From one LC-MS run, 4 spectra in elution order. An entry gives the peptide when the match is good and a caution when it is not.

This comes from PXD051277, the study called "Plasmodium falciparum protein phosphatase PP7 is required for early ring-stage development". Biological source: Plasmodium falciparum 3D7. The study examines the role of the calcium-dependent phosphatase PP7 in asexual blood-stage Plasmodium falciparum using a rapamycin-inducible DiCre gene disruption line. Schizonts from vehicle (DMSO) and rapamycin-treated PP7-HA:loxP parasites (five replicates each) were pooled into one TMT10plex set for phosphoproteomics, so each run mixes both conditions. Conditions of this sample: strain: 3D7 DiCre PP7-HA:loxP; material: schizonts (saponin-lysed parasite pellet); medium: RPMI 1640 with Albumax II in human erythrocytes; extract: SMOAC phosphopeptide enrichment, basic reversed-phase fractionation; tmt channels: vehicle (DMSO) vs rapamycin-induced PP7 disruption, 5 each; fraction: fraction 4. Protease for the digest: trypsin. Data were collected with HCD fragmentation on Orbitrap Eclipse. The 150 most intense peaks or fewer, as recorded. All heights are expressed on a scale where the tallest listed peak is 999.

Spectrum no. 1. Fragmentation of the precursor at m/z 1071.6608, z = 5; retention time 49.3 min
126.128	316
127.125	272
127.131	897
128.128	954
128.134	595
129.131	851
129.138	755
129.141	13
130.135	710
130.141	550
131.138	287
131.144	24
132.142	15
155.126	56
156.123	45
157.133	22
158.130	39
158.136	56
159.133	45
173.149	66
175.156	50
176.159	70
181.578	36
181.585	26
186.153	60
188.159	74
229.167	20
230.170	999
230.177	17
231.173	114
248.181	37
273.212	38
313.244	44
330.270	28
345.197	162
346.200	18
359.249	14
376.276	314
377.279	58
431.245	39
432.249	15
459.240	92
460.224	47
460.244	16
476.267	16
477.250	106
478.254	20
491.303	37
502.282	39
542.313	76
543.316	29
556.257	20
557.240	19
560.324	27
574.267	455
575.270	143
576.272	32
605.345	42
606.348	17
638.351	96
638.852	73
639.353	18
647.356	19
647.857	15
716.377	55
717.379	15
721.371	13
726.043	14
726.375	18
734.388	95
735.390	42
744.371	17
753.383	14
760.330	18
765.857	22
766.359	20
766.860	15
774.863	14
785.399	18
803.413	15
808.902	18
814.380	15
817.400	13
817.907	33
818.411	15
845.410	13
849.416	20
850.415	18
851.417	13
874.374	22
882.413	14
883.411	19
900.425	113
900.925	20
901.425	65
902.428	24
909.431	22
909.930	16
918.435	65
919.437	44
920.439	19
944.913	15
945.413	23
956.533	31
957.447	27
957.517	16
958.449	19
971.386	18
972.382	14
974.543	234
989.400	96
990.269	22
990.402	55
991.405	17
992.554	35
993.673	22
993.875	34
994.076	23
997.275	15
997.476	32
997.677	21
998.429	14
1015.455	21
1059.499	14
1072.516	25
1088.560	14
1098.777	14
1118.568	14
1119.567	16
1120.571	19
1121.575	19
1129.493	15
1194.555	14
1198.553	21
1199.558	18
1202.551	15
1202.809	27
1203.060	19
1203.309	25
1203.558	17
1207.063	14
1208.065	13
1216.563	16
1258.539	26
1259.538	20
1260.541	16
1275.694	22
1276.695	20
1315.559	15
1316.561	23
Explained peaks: no ion series assigned
Top hit: no peptide assigned

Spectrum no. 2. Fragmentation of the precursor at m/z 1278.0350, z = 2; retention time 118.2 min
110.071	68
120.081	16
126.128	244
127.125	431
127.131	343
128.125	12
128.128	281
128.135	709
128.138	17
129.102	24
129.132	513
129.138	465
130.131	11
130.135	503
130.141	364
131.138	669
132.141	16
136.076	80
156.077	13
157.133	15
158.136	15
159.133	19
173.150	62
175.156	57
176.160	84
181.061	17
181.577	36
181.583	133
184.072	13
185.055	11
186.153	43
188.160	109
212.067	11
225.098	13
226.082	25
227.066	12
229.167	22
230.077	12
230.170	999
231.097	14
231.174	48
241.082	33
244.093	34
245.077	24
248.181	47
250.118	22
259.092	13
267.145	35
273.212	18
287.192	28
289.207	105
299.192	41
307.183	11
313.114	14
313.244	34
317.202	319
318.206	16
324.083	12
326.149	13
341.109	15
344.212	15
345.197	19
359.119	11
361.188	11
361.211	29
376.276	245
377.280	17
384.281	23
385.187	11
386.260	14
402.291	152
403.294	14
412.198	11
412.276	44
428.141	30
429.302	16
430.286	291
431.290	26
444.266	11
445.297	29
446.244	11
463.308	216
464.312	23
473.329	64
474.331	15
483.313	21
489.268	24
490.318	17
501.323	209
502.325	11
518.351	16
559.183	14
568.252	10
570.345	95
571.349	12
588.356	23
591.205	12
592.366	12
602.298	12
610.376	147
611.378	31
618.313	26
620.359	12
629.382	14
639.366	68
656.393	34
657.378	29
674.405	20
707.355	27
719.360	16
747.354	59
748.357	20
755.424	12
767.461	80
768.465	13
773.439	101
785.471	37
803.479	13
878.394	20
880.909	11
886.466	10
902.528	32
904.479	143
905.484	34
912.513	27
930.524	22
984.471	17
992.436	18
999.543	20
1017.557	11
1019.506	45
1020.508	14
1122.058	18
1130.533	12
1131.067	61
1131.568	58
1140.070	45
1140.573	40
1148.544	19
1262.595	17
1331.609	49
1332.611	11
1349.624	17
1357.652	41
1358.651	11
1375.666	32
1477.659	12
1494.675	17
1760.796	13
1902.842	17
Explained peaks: no ion series assigned
Top hit: unidentified

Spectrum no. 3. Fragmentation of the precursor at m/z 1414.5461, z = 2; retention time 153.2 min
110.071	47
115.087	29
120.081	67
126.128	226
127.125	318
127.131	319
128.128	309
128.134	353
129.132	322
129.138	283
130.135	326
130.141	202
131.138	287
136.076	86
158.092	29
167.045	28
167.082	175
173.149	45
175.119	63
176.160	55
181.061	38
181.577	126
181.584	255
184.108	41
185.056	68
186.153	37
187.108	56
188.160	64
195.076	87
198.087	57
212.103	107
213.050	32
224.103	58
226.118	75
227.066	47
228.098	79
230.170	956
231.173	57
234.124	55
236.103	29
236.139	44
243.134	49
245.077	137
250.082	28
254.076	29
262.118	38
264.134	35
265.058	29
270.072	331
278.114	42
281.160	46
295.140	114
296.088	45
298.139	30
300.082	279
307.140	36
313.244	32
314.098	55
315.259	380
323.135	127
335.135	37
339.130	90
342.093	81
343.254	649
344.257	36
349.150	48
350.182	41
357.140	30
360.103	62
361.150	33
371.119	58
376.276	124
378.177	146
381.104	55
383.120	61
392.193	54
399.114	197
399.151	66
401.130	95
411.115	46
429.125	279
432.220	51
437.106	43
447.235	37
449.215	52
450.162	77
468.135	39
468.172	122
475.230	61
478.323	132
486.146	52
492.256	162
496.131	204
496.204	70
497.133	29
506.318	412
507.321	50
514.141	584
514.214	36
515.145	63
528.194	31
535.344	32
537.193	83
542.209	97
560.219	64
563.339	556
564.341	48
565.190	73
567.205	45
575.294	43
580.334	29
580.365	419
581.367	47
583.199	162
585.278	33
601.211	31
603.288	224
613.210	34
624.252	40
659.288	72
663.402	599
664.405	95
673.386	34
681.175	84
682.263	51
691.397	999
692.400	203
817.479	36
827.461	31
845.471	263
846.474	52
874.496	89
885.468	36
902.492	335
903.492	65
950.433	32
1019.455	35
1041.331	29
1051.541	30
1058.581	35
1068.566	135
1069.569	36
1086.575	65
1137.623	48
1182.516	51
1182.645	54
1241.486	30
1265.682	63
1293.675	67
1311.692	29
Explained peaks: no ion series assigned
Top hit: unassigned

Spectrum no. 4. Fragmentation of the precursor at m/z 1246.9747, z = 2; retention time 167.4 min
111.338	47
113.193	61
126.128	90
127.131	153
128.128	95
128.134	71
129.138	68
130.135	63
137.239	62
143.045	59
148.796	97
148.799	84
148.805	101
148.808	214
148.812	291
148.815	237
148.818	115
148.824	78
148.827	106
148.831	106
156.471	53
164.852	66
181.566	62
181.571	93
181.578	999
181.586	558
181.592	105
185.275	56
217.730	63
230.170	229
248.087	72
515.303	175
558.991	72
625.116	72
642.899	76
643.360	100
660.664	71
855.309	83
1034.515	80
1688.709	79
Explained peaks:
- y2, 248.087
- b3, 515.303
- b4, 643.360
- tag ion, 230.170
- reporter ion, 126.128
- reporter ion, 127.131
- reporter ion, 128.128
- reporter ion, 128.134
- reporter ion, 129.138
- reporter ion, 130.135
Top hit: (tmt)-LGDQQFDDMS(ph)S(ph)FLENEDN
Assignment confidence: weak